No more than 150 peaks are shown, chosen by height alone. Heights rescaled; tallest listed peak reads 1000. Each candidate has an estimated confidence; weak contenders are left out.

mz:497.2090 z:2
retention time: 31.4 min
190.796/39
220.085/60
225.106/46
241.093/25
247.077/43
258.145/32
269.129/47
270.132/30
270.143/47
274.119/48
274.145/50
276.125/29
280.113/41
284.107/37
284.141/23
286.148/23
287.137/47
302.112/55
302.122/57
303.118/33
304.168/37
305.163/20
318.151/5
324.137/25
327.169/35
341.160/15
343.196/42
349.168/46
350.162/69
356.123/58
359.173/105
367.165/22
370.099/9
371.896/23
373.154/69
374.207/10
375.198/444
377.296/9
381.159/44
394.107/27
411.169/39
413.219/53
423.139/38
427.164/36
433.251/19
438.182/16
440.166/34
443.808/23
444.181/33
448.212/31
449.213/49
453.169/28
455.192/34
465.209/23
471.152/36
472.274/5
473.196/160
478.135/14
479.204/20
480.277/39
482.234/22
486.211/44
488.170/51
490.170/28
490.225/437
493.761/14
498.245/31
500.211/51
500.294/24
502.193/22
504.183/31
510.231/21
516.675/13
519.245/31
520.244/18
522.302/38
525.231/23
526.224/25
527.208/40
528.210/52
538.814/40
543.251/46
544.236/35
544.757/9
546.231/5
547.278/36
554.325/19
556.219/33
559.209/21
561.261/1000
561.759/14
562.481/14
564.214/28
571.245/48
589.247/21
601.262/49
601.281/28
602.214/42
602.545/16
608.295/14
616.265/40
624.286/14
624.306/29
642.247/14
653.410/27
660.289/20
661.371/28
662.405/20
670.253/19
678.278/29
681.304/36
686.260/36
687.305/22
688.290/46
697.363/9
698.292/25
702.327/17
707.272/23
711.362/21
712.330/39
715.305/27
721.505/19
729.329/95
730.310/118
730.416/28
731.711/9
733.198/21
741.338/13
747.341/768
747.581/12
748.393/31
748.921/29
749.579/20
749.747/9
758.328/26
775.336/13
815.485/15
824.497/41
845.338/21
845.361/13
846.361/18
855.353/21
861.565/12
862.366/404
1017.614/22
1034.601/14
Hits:
1) MDWADAER (prob. 0.99)
PTMs: none | Formula: C41H60N12O15S | Calculated monoisotopic mass: 992.4022 Da | Matched intensity: 50% | Precursor neutral mass: 992.403 Da
Peaks accounted for: 247.077 -> b2+, 274.119 -> int(DW-CO), 286.148 -> y2-H2O+, 287.137 -> y2-NH3+, 302.112 -> int(DW), 375.198 -> y3+, 473.196 -> y4-NH3+, 490.225 -> y4+, 543.251 -> y5-H2O+, 544.236 -> y5-NH3+, 561.261 -> y5+, 729.329 -> y6-H2O+, 730.310 -> y6-NH3+, 747.341 -> y6+, 845.338 -> y7-NH3+, 862.366 -> y7+

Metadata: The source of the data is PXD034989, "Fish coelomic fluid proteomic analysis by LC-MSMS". Proteolysis was carried out with trypsin. The measurements were made on timsTOF Pro.